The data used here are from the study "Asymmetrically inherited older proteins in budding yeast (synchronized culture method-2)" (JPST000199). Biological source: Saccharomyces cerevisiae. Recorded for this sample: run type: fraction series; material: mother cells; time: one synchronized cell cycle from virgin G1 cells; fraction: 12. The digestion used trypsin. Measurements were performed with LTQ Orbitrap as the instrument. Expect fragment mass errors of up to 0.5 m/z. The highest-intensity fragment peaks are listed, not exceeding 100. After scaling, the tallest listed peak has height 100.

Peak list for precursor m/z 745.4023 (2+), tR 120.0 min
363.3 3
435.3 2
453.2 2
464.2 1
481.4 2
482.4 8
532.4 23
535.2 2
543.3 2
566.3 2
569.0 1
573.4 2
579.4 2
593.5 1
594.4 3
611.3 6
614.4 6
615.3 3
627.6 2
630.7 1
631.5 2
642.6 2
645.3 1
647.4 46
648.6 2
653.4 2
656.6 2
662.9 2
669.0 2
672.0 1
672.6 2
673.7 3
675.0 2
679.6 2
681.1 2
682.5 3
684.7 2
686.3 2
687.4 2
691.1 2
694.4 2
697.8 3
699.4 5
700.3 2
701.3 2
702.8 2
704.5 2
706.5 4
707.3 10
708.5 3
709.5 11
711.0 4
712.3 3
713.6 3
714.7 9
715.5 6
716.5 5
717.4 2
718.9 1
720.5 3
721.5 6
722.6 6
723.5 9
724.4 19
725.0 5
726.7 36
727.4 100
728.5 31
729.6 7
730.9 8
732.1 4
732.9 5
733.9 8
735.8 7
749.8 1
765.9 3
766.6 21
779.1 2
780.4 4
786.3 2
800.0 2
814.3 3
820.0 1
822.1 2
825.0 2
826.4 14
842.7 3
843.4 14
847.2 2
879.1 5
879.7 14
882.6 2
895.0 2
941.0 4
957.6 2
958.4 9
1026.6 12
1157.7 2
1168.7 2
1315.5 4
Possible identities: {"AFNMFILDPIFR[+6.0201]": "60%"}
Measured neutral mass: 1488.790 Da
Peak assignments: b5-NH3 594.4 | b5 611.3 | b6-H2O 706.5 | b6-NH3 707.3 | b6 724.4 | y6 766.6 | y7 879.7 | y8 1026.6